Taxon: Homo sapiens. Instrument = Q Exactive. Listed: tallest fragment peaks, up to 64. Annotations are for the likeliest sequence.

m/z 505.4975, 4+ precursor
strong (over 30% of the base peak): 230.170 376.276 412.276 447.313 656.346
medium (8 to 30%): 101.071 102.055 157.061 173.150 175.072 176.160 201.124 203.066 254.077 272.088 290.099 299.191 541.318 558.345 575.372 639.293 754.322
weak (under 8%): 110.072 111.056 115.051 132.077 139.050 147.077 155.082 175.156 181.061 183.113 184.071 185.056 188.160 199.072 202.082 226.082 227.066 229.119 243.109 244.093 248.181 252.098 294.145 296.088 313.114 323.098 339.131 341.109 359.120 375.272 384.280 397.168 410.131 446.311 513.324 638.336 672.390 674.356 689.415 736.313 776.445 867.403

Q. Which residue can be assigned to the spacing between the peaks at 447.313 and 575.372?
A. Subtraction gives 128.059, which matches the residue mass of glutamine (Q) (128.059).

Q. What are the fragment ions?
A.
m/z 376.28: y1 +K(tmt)
m/z 447.31: y2 +A
m/z 575.37: y3 +Q
m/z 689.42: y4 +N
m/z 776.45: y5 +S
m/z 397.17: b1 +(tmt)-S(ph)
m/z 639.29: b3 +LE
m/z 754.32: b4 +D
m/z 867.40: b5 +I
m/z 558.35: y3-NH3
m/z 672.39: y4-NH3
m/z 412.28: b2-H3PO4
m/z 541.32: b3-H3PO4
m/z 656.35: b4-H3PO4
m/z 736.31: b4-H2O
m/z 147.08: int SS-CO
m/z 157.06: int SS-H2O
m/z 175.07: int SS
m/z 183.11: int IS-H2O
m/z 184.07: int SN-H2O
m/z 185.06: int SD-H2O
m/z 201.12: int IS
m/z 202.08: int SN
m/z 203.07: int SD
m/z 229.12: int DI
m/z 243.11: int NQ
m/z 272.09: int SSD-H2O
m/z 290.10: int SSD
m/z 101.07: immonium Q
m/z 102.06: immonium E
m/z 230.17: cleaved tag

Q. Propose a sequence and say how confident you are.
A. (tmt)-S(ph)LEDISSDSSNQAK(tmt) (prob. 99%)

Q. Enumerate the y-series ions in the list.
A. y1, y2, y3, y4 and y5.

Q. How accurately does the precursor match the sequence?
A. The theoretical value, m/z 505.4975, yields a relative error of -0.1 ppm.

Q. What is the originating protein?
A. Synaptotagmin-like protein 2 (SYTL2, Q9HCH5), residues 511 to 524.